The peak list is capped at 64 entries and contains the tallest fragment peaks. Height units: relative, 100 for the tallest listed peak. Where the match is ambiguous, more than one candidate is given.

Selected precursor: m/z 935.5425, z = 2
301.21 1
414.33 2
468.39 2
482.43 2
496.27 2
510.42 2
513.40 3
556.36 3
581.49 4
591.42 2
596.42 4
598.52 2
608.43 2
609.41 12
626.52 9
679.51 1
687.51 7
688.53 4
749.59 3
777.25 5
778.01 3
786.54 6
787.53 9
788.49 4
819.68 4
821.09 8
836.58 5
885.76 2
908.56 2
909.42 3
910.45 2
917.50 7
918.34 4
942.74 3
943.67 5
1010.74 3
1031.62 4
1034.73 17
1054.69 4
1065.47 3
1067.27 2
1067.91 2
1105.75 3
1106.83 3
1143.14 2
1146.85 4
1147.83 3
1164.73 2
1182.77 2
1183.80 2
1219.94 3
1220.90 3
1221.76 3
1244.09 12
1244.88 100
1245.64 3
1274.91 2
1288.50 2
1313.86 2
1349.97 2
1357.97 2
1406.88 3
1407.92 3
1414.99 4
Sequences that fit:
#1 VLNEGLPLPDLIIVDGGK(+8), fairly confident
Modifications: a heavy SILAC label on K18 | Molecular formula: C79[13C]6H144N18[15N]2O26 | Theoretical neutral mass: 1869.0703 Da | Error: +0.1 ppm | Intensity explained: 51% | Cleavages seen: 5 of 17 | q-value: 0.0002 | Protein's organism: Staphylococcus aureus | Residues whose order the peaks leave open: V1-E4, P7-L8, P9-I12, I13-K18
Fragment matches: 596.42 [y6], 1034.73 [y10], 1244.88 [y12], 1357.97 [y13], 1414.99 [y14], 513.40 [b5], 626.52 [b6], 836.58 [b8], 1274.91 [b12], 496.27 [b5-NH3], 608.43 [b6-H2O], 609.41 [b6-NH3], 819.68 [b8-NH3], 1031.62 [b10-NH3], 598.52 [a6]

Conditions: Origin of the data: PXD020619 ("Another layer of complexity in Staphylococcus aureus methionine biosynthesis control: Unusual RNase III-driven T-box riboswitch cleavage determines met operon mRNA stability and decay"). The sample analysed here came from Staphylococcus aureus subsp. aureus str. Newman. Conditions of this sample: strain: Newman; material: cells; medium: chemically defined medium without methionine; treatment: methionine addition after methionine deprivation; dose: 10 mM methionine. The enzyme used for digestion was trypsin. Fragment m/z values are accurate only to about 0.5.